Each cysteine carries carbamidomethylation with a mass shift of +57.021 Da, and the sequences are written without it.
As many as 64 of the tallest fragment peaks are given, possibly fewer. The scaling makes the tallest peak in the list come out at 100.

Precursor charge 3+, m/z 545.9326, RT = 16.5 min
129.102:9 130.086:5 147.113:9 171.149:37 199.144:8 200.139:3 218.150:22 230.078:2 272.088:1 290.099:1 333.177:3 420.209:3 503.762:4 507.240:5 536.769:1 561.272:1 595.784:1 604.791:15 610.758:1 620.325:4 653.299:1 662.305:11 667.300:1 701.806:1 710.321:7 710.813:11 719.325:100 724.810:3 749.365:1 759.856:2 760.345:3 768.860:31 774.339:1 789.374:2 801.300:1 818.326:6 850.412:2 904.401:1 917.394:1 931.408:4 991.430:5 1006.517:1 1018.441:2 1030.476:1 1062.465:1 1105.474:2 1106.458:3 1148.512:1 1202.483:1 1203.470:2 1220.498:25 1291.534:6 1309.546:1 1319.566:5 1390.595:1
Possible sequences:
* VVNDSDRTELSSDAK [near certain]
Chemical formula: C65H110N20O29
Calculated monoisotopic mass: 1634.7748 Da
Cleavages seen: 14 of 14
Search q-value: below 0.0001
From protein: AT1G65230-like protein (KIW84_033412, A0A9D4XWK2)
Location: 82-96
Species: Pisum sativum
Observed mass: 1634.776 Da
Stretches of unproven order: none
Identified fragments: y1-H2O+ at 129.102; y1-NH3+ at 130.086; y1+ at 147.113; a2+ at 171.149; b2+ at 199.144; y2-H2O+ at 200.139; y2+ at 218.150; ND internal at 230.078; SSD-H2O internal at 272.088; SSD internal at 290.099; y3+ at 333.177; y4+ at 420.209; y9++ at 503.762; y5+ at 507.240; y10++ at 561.272; y11-H2O++ at 595.784; y11++ at 604.791; y6+ at 620.325; y12-H2O++ at 653.299; y12++ at 662.305; y13-H2O++ at 710.321; y13-NH3++ at 710.813; y13++ at 719.325; y7+ at 749.365; y14-H2O++ at 759.856; y14-NH3++ at 760.345; y14++ at 768.860; y8+ at 850.412; y9+ at 1006.517

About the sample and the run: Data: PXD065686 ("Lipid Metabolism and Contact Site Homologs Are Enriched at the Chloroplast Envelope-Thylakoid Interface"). The sample was prepared from Lathyrus oleraceus. Conditions of this sample: material: chloroplast membrane fraction; extract: sucrose gradient membrane fraction, in-gel tryptic digest. For digestion, trypsin was used. MS instrument: Orbitrap Eclipse.